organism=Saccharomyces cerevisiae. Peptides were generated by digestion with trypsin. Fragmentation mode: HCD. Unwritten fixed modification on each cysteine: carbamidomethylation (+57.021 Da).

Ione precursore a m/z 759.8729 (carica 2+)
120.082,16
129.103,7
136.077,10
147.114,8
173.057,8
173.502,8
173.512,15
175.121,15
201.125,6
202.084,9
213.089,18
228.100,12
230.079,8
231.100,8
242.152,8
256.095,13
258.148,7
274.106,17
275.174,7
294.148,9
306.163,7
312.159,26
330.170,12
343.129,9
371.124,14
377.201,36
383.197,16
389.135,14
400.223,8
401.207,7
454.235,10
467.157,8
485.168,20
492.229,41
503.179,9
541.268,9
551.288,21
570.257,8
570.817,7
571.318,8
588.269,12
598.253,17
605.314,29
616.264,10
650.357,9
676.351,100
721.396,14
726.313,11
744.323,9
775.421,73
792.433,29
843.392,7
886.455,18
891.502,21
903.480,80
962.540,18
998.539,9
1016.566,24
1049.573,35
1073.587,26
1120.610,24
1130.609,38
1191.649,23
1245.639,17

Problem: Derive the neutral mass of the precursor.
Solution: In daltons, 1517.731, from (m/z − 1.00728) × 2.

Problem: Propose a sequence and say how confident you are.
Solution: N(deam)GTDGGLQVAIDAMR
Probability: 0.99

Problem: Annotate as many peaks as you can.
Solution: b2+ (173.06); y1+ (175.12); internal-DGG (230.08); internal-LQ (242.15); b3-H2O+ (256.10); b3+ (274.11); y2+ (306.16); b4-H2O+ (371.12); y3+ (377.20); b4+ (389.14); b6-H2O+ (485.17); y4+ (492.23); b6+ (503.18); a7+ (588.27); b7-H2O+ (598.25); y5+ (605.31); b7+ (616.26); y6+ (676.35); b8-H2O+ (726.31); b8+ (744.32); y7+ (775.42); b9+ (843.39); y8-NH3+ (886.46); y8+ (903.48); y9+ (1016.57); y10+ (1073.59); y11+ (1130.61); y12+ (1245.64)

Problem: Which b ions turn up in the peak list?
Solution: b2, b3, b4, b6, b7, b8 and b9.